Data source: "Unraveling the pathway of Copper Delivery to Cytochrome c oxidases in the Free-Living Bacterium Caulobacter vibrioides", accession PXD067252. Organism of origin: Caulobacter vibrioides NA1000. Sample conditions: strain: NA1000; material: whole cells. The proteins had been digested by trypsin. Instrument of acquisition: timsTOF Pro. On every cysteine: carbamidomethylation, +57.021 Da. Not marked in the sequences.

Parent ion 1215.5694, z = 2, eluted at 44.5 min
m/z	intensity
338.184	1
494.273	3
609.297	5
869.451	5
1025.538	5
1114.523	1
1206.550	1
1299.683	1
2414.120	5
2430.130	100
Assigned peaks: y2 +YR at 338.184, y4 +GV at 494.273, y5 +D at 609.297, y7 +FI at 869.451, y9 +GV at 1025.538, parent-18^2 at 1206.550, parent at 2430.130
Suggested sequence: GFGNGNGNDGIESSVGVFIDGVYR
Match confidence: low, 60%
Runners-up: none found